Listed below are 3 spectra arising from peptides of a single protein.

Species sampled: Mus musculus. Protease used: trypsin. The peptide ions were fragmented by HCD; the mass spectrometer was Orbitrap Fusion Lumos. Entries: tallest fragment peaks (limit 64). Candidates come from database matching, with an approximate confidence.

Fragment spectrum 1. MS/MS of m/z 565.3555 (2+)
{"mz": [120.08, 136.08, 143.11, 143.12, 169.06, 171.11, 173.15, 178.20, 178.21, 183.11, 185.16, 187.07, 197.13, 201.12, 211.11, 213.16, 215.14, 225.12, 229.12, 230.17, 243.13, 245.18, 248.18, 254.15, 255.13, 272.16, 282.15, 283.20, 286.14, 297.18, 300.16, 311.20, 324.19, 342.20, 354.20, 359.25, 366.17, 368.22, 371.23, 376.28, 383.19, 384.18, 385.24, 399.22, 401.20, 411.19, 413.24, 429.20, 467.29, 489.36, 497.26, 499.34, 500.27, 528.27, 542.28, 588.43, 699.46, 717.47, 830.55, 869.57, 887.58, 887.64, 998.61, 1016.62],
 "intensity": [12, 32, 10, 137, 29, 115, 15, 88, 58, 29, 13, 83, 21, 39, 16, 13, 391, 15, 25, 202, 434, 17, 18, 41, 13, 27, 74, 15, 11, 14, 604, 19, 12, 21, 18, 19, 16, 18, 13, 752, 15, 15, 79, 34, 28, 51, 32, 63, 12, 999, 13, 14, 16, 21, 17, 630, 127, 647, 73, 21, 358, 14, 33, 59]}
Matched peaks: {"int(GL-CO)": 143.12, "int(EG-H2O)": 169.06, "int(GL)": 171.11, "int(VL-CO)": 185.16, "int(EG)": 187.07, "int(EV-CO)": 201.12, "int(EV-H2O)": 211.11, "int(VL)": 213.16, "a2": 215.14, "b2-H2O": 225.12, "int(EV)": 229.12, "whole tag": 230.17, "b2": 243.13, "a3": 272.16, "b3-H2O": 282.15, "b3": 300.16, "int(LEV-H2O)": 324.19, "int(LEV)": 342.20, "y1-NH3": 359.25, "y1": 376.28, "a4": 385.24, "int(GLEV)": 399.22, "b4": 413.24, "int(EGLE)": 429.20, "y2": 489.36, "b5": 542.28, "y3": 588.43, "y4-H2O": 699.46, "y4": 717.47, "y5": 830.55, "y6-H2O": 869.57, "y6": 887.58, "y7-H2O": 998.61, "y7": 1016.62}
ID: IEGLEVLK[TMT6plex] 0.99

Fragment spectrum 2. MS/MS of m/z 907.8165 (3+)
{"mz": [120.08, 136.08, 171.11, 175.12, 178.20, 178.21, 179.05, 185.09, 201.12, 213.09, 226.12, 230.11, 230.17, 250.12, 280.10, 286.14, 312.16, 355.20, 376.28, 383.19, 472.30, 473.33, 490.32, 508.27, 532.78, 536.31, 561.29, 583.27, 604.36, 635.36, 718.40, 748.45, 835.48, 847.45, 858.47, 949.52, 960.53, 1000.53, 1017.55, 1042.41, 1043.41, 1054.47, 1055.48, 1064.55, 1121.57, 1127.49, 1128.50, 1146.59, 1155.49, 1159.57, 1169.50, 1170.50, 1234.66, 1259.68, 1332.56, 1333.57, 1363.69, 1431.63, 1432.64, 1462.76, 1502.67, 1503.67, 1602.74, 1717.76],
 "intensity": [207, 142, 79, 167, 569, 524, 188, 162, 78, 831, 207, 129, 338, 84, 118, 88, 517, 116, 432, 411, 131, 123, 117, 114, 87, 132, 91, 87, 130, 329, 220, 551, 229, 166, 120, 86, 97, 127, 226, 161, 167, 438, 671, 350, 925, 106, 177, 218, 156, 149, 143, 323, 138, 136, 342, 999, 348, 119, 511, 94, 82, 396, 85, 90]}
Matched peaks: {"Imm-Y": 136.08, "whole tag": 230.17, "int(N[Deamidated]GI)": 286.14, "y1": 376.28, "b2": 472.30, "y2": 490.32, "y3": 604.36, "b3": 635.36, "y4": 718.40, "b4": 748.45, "b5": 835.48, "y5": 847.45, "b6": 949.52, "y6": 960.53, "y7-NH3": 1000.53, "y7": 1017.55, "b7": 1064.55, "b8": 1121.57, "y8": 1146.59, "b9": 1234.66, "y9": 1259.68, "b10": 1363.69, "b11": 1462.76}
ID: [TMT6plex]-ELYLSNN[Deamidated]GIEVIEGLENNNK[TMT6plex] 0.98

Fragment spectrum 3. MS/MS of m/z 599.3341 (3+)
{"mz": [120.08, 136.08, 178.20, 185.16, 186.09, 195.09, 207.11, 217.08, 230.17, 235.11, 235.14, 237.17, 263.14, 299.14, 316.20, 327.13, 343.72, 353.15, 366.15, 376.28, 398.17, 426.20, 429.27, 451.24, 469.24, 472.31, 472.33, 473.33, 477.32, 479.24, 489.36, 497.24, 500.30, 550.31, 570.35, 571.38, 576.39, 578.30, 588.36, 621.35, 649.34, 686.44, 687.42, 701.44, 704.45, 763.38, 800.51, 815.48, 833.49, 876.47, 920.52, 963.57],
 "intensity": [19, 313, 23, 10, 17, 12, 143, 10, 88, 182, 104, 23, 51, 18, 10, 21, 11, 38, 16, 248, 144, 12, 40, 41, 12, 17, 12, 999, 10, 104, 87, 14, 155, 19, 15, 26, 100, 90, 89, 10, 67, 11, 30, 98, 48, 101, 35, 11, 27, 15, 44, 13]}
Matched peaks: {"b2": 195.09, "whole tag": 230.17, "y4-H2O^2": 343.72, "b5": 366.15, "y1": 376.28, "a6": 451.24, "b6": 479.24, "y2": 489.36, "a7": 550.31, "y3": 576.39, "b7": 578.30, "a8": 621.35, "b8": 649.34, "y4-H2O": 686.44, "y4-NH3": 687.42, "y4": 704.45, "b9": 763.38, "y5-H2O": 815.48, "y5": 833.49, "b10": 876.47, "y6": 920.52}
ID: HGGGGIVANLSEQSLK[TMT6plex] 0.99

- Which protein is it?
  Protein phosphatase 1 regulatory subunit 7 (Ppp1r7, Q3UM45).

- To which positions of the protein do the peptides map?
  HGGGGIVANLSEQSLK (35-50), IEGLEVLK (92-99), ELYLSNNGIEVIEGLENNNK (257-276).

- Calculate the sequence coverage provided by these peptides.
  44 of 361 residues; coverage 12%.